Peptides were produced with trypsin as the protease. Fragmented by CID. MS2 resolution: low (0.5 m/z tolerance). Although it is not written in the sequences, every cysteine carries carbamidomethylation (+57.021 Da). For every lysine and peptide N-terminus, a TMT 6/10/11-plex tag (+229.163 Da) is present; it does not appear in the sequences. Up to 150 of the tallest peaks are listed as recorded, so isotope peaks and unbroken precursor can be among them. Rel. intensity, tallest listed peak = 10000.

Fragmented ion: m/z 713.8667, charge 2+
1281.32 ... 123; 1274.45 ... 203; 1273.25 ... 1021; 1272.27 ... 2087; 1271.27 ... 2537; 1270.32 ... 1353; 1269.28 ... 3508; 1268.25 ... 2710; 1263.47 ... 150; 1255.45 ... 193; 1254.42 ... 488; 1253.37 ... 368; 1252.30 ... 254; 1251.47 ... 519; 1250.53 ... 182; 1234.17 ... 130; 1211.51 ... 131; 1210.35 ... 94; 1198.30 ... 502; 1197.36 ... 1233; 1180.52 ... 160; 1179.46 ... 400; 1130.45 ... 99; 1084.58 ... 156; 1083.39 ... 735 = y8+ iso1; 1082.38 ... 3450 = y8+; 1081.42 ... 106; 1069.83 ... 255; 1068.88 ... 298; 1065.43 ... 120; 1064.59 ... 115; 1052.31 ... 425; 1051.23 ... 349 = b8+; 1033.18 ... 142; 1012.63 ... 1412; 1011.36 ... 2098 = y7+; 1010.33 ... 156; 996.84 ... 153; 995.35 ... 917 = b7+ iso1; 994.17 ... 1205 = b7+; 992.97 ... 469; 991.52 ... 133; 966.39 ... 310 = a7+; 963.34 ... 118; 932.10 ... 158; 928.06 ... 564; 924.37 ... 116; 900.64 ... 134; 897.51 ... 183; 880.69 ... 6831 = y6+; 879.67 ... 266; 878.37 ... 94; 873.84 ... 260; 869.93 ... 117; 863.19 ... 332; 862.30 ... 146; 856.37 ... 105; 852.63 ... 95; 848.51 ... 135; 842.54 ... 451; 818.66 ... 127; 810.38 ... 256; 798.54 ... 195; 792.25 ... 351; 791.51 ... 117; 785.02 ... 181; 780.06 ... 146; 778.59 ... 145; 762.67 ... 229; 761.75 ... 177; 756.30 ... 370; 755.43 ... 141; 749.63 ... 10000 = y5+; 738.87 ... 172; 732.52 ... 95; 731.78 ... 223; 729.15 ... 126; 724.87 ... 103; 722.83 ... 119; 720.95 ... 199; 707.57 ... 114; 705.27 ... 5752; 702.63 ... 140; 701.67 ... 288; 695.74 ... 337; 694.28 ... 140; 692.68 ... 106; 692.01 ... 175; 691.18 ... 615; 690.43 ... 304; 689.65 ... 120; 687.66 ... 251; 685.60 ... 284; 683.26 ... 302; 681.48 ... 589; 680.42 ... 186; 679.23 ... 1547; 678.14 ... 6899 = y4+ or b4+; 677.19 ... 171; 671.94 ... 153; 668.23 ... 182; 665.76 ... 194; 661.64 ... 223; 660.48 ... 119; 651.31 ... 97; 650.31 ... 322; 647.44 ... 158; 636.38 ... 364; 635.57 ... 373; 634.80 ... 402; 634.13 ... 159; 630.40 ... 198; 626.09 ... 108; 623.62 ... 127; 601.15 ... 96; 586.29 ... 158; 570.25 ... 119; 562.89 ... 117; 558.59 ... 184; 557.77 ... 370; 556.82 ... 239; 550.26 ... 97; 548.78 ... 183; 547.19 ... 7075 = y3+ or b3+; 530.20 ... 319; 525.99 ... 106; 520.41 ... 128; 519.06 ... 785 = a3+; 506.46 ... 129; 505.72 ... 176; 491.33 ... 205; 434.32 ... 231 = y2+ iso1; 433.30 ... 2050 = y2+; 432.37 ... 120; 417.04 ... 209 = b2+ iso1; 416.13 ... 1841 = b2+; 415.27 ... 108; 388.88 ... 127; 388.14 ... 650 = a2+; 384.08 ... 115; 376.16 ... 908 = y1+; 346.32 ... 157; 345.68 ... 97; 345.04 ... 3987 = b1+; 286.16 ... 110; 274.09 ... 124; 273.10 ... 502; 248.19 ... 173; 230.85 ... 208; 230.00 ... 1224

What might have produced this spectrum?
DAMMAMNGK (99%)

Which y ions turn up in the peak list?
y1, y2, y5, y6, y7 and y8.